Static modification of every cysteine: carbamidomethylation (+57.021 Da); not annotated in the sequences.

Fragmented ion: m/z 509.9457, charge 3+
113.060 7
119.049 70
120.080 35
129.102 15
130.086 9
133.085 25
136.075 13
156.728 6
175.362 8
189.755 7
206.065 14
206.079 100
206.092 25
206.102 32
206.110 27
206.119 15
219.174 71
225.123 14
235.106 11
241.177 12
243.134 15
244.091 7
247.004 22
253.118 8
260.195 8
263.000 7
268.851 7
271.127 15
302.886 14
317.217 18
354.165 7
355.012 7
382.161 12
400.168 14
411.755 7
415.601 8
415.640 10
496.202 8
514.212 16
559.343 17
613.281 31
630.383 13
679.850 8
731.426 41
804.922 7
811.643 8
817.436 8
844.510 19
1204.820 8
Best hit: (ac)-EVENVAITALEGLK
Estimated confidence: fair
Matched peaks: 129.102 y1-H2O | 130.086 y1-NH3 | 243.134 a2 | 253.118 b2-H2O | 260.195 y2 | 271.127 b2 | 317.217 y3 | 382.161 b3-H2O | 400.168 b3 | 496.202 b4-H2O | 514.212 b4 | 559.343 y5 | 613.281 b5 | 630.383 y6 | 731.426 y7 | 844.510 y8

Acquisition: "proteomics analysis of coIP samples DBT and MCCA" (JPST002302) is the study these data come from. The sample was taken from Mus musculus. Conditions of this sample: genotype: wild type; treatment: anti-MCCA antibody pull-down. Digest: trypsin. How were the spectra acquired? On Q Exactive, using HCD.